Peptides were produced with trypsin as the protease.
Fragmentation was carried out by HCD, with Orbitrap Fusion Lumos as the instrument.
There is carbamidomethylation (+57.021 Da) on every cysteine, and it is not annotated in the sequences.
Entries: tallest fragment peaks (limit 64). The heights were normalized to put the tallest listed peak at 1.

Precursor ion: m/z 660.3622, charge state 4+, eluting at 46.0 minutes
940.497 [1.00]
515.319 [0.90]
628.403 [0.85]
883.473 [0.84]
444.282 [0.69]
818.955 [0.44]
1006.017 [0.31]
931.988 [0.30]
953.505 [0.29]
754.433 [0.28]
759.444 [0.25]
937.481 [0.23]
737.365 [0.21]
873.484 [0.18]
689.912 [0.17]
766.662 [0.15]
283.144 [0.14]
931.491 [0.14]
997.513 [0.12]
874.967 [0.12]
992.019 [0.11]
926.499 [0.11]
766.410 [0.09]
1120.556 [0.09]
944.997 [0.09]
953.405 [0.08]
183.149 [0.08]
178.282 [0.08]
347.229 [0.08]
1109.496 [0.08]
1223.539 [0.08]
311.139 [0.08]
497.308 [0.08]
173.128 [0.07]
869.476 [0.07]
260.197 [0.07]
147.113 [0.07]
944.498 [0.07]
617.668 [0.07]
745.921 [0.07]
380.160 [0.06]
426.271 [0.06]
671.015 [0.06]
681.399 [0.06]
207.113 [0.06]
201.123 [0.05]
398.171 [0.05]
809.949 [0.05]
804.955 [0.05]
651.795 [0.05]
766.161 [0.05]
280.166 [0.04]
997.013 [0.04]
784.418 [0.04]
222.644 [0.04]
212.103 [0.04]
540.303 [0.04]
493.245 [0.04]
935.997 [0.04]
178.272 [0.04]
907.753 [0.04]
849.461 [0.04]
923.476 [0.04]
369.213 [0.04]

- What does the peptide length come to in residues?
  Number of residues: 22.

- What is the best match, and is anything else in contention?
  QLRELQDLRLIEEENMLAPSLK
Certainty: very strong, 99%
Runners-up: none found

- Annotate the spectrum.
  147.11 y1, 173.13 int. SL-CO, 201.12 int. SL, 222.64 y4++, 260.20 y2, 347.23 y3, 369.21 int. LAPS, 426.27 y4-H2O, 444.28 y4, 497.31 y5-H2O, 515.32 y5, 628.40 y6, 671.02 b16+++, 681.40 b11-NH3++, 689.91 b11++, 745.92 b12-NH3++, 754.43 b12++, 759.44 y7, 809.95 b13-H2O++, 818.96 b13++, 869.48 y15-H2O++, 873.48 y8, 874.97 b14-NH3++, 931.49 b15-H2O++, 931.99 b15-NH3++, 936.00 y16++, 940.50 b15++, 997.01 b16-H2O++, 997.51 b16-NH3++, 1006.02 b16++

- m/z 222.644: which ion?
  The ion observed at m/z 222.644 is y4++. It represents the last 4 residues (PSLK), charge 2+.

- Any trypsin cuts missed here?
  2 altogether: after R3 and R9.

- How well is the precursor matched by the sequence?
  theoretical_mz=660.3613; error=+1.4 ppm.

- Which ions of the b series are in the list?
  b11, b12, b13, b15 and b16.